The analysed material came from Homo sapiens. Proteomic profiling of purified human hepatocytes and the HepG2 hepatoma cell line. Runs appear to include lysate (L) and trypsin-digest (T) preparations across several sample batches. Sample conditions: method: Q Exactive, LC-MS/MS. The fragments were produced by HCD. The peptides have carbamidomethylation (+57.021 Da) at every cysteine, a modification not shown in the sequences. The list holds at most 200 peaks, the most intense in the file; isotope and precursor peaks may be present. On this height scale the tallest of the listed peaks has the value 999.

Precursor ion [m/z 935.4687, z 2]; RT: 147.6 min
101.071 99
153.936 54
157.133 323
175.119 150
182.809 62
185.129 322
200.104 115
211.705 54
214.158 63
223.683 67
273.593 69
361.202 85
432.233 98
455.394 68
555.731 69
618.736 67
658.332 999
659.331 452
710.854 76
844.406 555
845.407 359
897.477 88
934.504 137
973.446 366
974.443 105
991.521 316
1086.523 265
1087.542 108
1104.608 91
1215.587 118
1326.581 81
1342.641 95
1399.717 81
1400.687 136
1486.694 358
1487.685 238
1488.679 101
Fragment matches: 658.33 y5, 844.41 y6, 659.33 y5 13C, 973.45 y7, 845.41 y6 13C, 1486.69 y12, 157.13 a2, 185.13 b2, 1086.52 y8, 1487.69 y12 13C, 175.12 y1, 200.10 AQ internal, 974.44 y7 13C, 1488.68 y12 13C2, 101.07 immonium Q, 432.23 y3, 1342.64 y10, 897.48 b9, 361.20 y2
ID: ALAQSGQQLEWPEAWR
Confidence in the match: 99%
Modifications: none | Elemental formula: C84H124N24O25 | Theoretical neutral mass: 1868.9169 Da | Error: +3.2 ppm | Explained intensity: 75% | Backbone bonds with an ion: 10 of 15 | Source protein: Thymidine phosphorylase (TYMP, P19971) | Protein positions: 94-109 | Taxon: Homo sapiens | Precursor neutral mass: 1868.923 Da